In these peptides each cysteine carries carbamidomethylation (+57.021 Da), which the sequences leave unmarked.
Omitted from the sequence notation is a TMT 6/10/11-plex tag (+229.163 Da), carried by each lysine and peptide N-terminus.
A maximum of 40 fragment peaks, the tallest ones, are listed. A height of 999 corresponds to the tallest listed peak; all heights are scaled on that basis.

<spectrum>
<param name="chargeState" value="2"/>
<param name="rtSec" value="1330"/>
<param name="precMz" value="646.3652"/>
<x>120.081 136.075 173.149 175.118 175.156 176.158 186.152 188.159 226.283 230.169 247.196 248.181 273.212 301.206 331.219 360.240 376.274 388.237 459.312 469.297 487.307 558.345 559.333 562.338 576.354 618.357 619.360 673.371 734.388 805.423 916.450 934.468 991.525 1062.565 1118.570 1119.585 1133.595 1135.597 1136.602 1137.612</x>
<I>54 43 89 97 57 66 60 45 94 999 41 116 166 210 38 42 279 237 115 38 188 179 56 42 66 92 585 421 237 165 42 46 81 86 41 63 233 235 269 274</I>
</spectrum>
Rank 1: ASVAN(deam)GGEK (prob. 99%)
Calculated monoisotopic mass: 1290.7185 Da | Precursor error: -2.1 ppm | Share of listed intensity explained: 64% | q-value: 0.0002 | Source protein: UPF0488 protein C8orf33 (C8orf33, Q9H7E9) | Protein positions: 81-89 | Taxon: Homo sapiens
Matched peaks: 376.274 (y1); 562.338 (y3); 619.360 (y4); 734.388 (y5); 805.423 (y6); 991.525 (y8); 301.206 (b1); 388.237 (b2); 487.307 (b3); 558.345 (b4); 673.371 (b5); 916.450 (b8); 469.297 (b3-H2O); 273.212 (a1); 360.240 (a2); 459.312 (a3); 230.169 (tag ion)

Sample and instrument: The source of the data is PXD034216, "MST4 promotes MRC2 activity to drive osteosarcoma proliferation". Biological source: Homo sapiens. Recorded for this sample: strain: SaOS-2; material: osteosarcoma cells; tmt mix: MST4 overexpression and empty vector control, three replicates each. The peptides result from digestion with trypsin. Precursors were fragmented using HCD; instrument: Orbitrap Fusion.